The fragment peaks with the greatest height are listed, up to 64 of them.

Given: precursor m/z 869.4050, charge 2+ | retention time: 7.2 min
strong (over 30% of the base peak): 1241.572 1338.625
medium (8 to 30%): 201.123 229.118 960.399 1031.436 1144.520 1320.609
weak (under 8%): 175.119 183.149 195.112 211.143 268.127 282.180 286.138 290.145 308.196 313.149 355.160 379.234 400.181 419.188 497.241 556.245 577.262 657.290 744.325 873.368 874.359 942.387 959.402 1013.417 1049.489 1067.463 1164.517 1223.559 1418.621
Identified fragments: 175.119: y1 +R, 290.145: y2 +D, 419.188: y3 +E, 556.245: y4 +H, 657.290: y5 +T, 744.325: y6 +S, 873.368: y7 +E, 960.399: y8 +S, 1031.436: y9 +A, 1144.520: y10 +L, 1241.572: y11 +P, 1338.625: y12 +P, 229.118: b2 +DL, 286.138: b3 +G, 400.181: b4 +N, 942.387: y8-H2O, 1013.417: y9-H2O, 1223.559: y11-H2O, 1320.609: y12-H2O, 268.127: b3-H2O, 577.262: b6-NH3, 201.123: a2, 183.149: int(PL-CO), 195.112: int(PP), 211.143: int(PL), 282.180: int(PLA), 308.196: int(PPL), 379.234: int(PPLA)
Best hit: DLGNPPLASESTHEDR
Confidence: secure
Mods: none; Calculated monoisotopic mass: 1736.7966 Da; Precursor error: -0.6 ppm; Bonds covered: 14 of 15; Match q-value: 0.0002; Neutral mass: 1736.795 Da

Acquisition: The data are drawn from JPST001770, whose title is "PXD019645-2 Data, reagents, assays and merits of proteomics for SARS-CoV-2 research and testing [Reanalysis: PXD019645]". Digestion was done with trypsin. Instrument used: Orbitrap Fusion Lumos.